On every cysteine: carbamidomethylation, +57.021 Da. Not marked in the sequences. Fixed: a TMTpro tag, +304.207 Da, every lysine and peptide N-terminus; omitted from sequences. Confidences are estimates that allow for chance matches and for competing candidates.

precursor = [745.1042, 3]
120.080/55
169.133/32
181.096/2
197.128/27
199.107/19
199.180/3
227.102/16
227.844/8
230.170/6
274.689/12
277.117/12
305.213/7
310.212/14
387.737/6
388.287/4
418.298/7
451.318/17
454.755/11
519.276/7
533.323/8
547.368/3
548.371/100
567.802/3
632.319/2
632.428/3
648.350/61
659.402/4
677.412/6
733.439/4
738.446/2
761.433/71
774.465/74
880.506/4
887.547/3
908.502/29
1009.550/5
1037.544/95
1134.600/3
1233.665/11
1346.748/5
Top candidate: LDDIFEPVLIPEPK (confidence 99%)
Molecular formula: C93[13C]14H171N17[15N]4O29
Explained intensity: 93%
Bonds covered: 13 of 13
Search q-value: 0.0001
Measured neutral mass: 2232.291 Da
Order not fixed by the main ion series: none
Marked peaks:
120.080/55 "immonium F"
169.133/32 "int(PV-CO)"
181.096/2 "?"
197.128/27 "int(PV)"
199.107/19 "int(EP-CO)"
199.180/3 "?"
227.102/16 "int(EP)"
227.844/8 "?"
230.170/6 "?"
274.689/12 "y2++"
277.117/12 "int(FE)"
305.213/7 "whole tag"
310.212/14 "int(PVL)"
387.737/6 "y4++"
388.287/4 "?"
418.298/7 "b1"
451.318/17 "y1"
454.755/11 "?"
519.276/7 "?"
533.323/8 "b2"
547.368/3 "?"
548.371/100 "y2"
567.802/3 "?"
632.319/2 "?"
632.428/3 "?"
648.350/61 "b3"
659.402/4 "y3-H2O"
677.412/6 "y3"
733.439/4 "a4"
738.446/2 "?"
761.433/71 "b4"
774.465/74 "y4"
880.506/4 "a5"
887.547/3 "y5"
908.502/29 "b5"
1009.550/5 "a6"
1037.544/95 "b6"
1134.600/3 "b7"
1233.665/11 "b8"
1346.748/5 "b9"

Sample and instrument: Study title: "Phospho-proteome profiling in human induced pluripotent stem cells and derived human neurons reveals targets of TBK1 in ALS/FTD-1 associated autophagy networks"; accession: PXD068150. Source organism: Homo sapiens. Cell pellets lysed in guanidine HCl, reduced, alkylated, LysC/trypsin digested, TMTpro 18-plex labelled and pooled; TiO2 phosphopeptide enrichment with flow-through kept; high-pH reversed-phase fractionation; Orbitrap LC-MS/MS with HCD MS2. Experimental condition: method: TMTpro 18-plex, Orbitrap HCD MS2. Proteins were cut into peptides with trypsin. For these spectra the fragmentation method was HCD.